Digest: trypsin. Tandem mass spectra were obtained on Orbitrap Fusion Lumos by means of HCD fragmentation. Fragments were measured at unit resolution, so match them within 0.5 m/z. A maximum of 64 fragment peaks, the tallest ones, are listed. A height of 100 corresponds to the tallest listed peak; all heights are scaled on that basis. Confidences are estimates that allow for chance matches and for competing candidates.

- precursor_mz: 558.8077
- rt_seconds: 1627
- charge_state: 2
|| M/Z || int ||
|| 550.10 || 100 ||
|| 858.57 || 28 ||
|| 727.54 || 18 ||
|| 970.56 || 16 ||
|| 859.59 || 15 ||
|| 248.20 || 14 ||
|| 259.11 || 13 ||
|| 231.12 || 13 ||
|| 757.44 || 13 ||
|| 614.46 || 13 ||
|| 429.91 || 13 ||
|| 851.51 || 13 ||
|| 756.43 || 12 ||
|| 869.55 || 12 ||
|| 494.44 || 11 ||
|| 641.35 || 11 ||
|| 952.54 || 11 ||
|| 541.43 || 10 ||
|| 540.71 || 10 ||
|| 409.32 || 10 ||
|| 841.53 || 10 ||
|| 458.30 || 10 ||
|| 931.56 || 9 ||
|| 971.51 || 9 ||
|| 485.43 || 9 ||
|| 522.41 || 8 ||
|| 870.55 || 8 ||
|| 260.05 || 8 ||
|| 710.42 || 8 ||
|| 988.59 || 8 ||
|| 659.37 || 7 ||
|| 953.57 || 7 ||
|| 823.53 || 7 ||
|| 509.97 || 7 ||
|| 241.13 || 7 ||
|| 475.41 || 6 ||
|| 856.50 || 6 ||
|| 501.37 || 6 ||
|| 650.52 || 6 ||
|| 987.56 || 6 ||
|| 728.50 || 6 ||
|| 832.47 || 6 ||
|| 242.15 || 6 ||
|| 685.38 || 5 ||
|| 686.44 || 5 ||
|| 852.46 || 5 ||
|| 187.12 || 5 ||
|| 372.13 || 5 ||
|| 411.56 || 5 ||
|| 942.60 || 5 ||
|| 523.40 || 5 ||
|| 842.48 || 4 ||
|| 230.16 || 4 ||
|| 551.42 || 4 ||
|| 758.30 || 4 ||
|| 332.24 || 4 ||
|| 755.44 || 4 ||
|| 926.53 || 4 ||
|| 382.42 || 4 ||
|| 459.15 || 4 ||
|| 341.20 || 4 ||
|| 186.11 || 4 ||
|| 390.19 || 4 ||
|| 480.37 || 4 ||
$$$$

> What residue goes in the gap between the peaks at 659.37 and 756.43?
With a residue mass of 97.05, proline (P) matches the gap of 97.06.

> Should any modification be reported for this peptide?
Modifications to report: none.

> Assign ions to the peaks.
* 248.20 = y2 +TK
* 458.30 = y4 +PI
* 614.46 = y5 +R
* 727.54 = y6 +L
* 858.57 = y7 +M
* 429.91 = y7++
* 987.56 = y8 +E
* 494.44 = y8++
* 259.11 = b2 +EE
* 390.19 = b3 +M
* 659.37 = b5 +LR
* 756.43 = b6 +P
* 869.55 = b7 +I
* 970.56 = b8 +T
* 710.42 = y6-NH3
* 241.13 = b2-H2O
* 372.13 = b3-H2O
* 641.35 = b5-H2O
* 851.51 = b7-H2O
* 952.54 = b8-H2O
* 231.12 = a2
* 942.60 = a8
* 841.53 = y7-NH3 or a7
* 550.10 = precursor-H2O++
* 459.15 = y4 iso1
* 859.59 = y7 iso1
* 870.55 = b7 iso1
* 971.51 = b8 iso1

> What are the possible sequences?
EEMLRPITK, 0.99

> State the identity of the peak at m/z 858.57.
m/z 858.57 is due to y7, that is, the last 7 residues (MLRPITK), charge 1+.

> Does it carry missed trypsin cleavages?
There are none.